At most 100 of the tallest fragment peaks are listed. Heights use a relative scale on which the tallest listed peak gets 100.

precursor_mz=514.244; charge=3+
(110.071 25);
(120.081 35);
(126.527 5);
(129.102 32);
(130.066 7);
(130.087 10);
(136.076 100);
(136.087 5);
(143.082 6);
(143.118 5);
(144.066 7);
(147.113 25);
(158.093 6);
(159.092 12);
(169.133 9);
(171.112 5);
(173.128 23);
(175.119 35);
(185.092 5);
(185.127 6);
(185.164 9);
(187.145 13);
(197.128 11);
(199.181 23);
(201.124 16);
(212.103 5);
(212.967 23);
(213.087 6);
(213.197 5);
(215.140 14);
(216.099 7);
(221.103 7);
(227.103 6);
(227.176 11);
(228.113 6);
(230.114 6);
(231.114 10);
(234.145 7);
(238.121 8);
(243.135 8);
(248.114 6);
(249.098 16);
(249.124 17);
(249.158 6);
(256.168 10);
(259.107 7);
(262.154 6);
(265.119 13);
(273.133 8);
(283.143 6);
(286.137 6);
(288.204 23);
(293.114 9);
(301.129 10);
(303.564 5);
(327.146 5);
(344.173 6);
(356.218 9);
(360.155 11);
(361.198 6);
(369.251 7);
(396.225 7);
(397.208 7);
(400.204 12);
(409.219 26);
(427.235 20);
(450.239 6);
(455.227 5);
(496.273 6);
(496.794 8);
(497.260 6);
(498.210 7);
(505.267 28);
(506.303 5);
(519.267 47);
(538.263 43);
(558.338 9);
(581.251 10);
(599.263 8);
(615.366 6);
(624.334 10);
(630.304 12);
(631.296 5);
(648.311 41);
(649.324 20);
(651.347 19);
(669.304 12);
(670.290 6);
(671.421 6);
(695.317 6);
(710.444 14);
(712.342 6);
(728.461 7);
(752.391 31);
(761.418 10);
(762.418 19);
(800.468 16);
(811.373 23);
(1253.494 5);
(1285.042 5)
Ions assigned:
ion	m/z
y1 +R	175.119
y2 +W	361.198
y4 +GT	519.267
y5 +E	648.311
y6 +Y	811.373
b2 +NW	301.129
y1-NH3	158.093
y2-NH3	344.173
y5-H2O	630.304
b4-H2O	498.210
b5-H2O	599.263
b6-H2O	712.342
a2	273.133
Imm-Y	136.076
Imm-W	159.092
Hits:
- NWNTTLYEGTWR, 0.99
Modified residues: none; Chemical formula: C70H97N19O21; Calculated mass: 1539.7106 Da; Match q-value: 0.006; From protein: Calpain-1 catalytic subunit (CAPN1, Q27970); Residues: 365-376; Taxon: Bos taurus; Neutral mass: 1539.710 Da; Stretches of unproven order: N1-W2, N3-L6, G9-T10
Further peaks fit a co-eluting peptide: EFTLEFSR (2+, m/z 514.76): y3 409.219, y4 538.263, y5 651.347, y6 752.391

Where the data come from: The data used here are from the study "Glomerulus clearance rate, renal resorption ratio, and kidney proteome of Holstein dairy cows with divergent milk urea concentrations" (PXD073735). Derived from Bos taurus. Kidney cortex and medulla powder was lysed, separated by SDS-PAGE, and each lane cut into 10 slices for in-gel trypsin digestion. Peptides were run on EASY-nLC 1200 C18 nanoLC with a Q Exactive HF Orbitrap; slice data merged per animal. Experimental condition: strain: German Holstein; material: kidney cortex and medulla; medium: total mixed ration, 15% crude protein. The digesting enzyme was trypsin. What were the spectra measured on? Q Exactive HF.